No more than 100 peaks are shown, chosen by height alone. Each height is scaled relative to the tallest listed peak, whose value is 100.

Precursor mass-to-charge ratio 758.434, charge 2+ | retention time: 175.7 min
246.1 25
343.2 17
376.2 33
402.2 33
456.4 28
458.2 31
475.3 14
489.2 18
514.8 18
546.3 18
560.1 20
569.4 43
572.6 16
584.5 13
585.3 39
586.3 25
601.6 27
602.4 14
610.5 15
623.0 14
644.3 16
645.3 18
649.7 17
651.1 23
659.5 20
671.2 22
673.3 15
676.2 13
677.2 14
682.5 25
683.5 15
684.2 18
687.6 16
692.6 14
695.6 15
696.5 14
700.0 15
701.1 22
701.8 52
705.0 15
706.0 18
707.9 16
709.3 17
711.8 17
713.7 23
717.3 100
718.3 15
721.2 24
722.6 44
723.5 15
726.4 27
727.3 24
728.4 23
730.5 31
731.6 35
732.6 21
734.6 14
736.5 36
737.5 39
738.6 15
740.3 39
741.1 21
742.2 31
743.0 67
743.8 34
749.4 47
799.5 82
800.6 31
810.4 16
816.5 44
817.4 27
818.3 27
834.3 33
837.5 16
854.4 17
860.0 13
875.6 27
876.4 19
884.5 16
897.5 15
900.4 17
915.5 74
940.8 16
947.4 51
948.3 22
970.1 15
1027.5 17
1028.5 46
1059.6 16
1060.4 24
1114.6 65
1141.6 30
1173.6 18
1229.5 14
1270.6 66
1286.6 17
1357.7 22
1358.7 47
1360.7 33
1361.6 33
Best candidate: (+229.16)-GDSLDVVLLEAR [high, 99%]
Mods: a TMT 6/10/11-plex tag on the N-terminus; Elemental formula: C63[13C]4H115N16[15N]O22; Calculated monoisotopic mass: 1514.8507 Da; Explained intensity: 29%; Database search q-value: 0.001; Protein match: Transcription initiation factor TFIID subunit 3 (Taf3, Q5HZG4); Organism: Mus musculus; Precursor neutral mass: 1514.853 Da
Marked peaks:
- 717.3: b5
- 799.5: y7
- 915.5: b7
- 1270.6: b10
- 1114.6: y10
- 749.4: parent-18^2+
- 1028.5: b8
- 816.5: b6
- 402.2: b2
- 800.6: y7 M+1
- 458.2: y8^2+
- 1141.6: b9
- 817.4: b6 M+1
- 246.1: y2
- 489.2: b3
- 1027.5: y9
- 897.5: b7-18 or y8-17
- 718.3: b5 M+1

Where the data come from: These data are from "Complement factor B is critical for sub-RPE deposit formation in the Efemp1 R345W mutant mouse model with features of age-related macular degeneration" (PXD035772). The sample analysed here came from Mus musculus. The peptides come from proteins digested with trypsin. Fragment spectra were generated by CID and measured on Orbitrap Fusion Lumos. Fragment m/z values are accurate only to about 0.5.